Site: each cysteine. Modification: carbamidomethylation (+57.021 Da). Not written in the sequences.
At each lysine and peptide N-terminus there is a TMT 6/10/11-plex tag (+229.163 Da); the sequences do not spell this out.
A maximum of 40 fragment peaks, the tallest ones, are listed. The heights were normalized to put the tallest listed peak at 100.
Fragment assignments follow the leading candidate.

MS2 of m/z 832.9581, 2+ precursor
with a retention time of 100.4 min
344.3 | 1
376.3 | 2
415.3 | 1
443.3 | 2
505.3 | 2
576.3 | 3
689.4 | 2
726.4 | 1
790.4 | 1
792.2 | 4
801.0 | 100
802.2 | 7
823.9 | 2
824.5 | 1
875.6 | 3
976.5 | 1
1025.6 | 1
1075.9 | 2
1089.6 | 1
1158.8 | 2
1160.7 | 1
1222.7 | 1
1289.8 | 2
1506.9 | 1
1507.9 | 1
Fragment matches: y1 376.3, y3 576.3, b5 790.4, precursor-H2O(2+) 823.9, y5 875.6, b6 976.5, b7 1089.6, b8 1160.7, b9 1289.8
Top candidate: NVM[Oxidation]AEWLAEK (90%)
Mods: oxidation on M3; Chemical formula: C69[13C]8H123N15[15N]2O21S; Monoisotopic mass: 1663.9009 Da; Cleavages seen: 5 of 9; From protein: Kinesin-like protein (PAPYR_8701, A0ABQ8UFJ9); Protein's organism: Paratrimastix pyriformis; Order not fixed by the main ion series: N1-E5

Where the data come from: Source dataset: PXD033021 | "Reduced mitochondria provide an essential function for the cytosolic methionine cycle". Sampled organism(s): Paratrimastix pyriformis. The sample: material: cells; tmt channels: differential centrifugation subcellular fractions (LOPIT). Enzyme used for proteolysis: trypsin. Mass spectrometer: Orbitrap Fusion. Fragmentation method: CID. Low-resolution MS/MS; allow 0.5 m/z on fragment masses.